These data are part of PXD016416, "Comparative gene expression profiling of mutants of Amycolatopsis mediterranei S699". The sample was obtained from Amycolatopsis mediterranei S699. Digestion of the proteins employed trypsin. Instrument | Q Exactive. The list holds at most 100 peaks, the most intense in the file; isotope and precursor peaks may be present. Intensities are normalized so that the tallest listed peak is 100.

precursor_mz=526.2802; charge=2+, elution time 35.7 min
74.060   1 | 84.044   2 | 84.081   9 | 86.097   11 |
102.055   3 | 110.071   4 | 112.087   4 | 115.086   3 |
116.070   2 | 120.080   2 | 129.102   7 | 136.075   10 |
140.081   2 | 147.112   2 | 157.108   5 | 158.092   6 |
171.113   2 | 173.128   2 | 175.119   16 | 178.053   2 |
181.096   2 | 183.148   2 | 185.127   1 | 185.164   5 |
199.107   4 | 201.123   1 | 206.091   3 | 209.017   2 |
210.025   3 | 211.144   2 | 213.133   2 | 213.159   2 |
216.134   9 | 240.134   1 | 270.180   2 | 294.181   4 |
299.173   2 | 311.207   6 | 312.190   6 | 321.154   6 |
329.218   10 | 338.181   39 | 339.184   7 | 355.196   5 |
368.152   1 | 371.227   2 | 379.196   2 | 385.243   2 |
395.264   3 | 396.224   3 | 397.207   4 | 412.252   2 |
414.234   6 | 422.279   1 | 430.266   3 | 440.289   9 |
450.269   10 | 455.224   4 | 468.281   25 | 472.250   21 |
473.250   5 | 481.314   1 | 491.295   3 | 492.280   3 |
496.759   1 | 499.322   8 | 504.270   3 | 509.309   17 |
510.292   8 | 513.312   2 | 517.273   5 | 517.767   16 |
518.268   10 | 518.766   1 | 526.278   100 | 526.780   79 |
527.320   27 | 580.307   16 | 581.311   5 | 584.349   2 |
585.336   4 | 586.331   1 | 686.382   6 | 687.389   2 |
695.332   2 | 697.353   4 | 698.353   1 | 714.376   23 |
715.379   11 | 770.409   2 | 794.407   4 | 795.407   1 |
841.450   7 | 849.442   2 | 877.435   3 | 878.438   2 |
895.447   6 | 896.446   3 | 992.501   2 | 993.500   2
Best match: RTVDIEYR
Conf.: high
Modifications: none
Calculated monoisotopic mass: 1050.5458 Da
Explained intensity: 63%
Protein's organism: Amycolatopsis mediterranei
Neutral mass: 1050.546 Da
Order not shown by the fragments: none
Matched peaks: 175.12 y1+, 338.18 y2+, 580.31 y4+, 695.33 y5+, 794.41 y6+, 895.45 y7+, 472.25 b4+, 585.34 b5+, 714.38 b6+, 877.44 b7+, 157.11 y1-H2O+, 158.09 y1-NH3+, 321.15 y2-NH3+, 455.22 b4-NH3+, 697.35 b6-NH3+, 686.38 a6+, 849.44 a7+, 517.27 precursor-H2O++, 517.77 precursor-NH3++, 526.28 precursor++, 173.13 int. TV-CO, 201.12 int. TV, 74.06 imm T, 84.04 imm E-H2O, 86.10 imm L/I, 102.06 imm E, 112.09 imm R-NH3, 136.08 imm Y, 339.18 y2+ iso1, 473.25 b4+ iso1, 518.27 precursor-NH3++ iso1, 518.77 precursor-NH3++ iso2, 526.78 precursor++ iso1, 581.31 y4+ iso1, 687.39 a6+ iso1, 698.35 b6-NH3+ iso1, 715.38 b6+ iso1, 795.41 y6+ iso1, 878.44 b7+ iso1, 896.45 y7+ iso1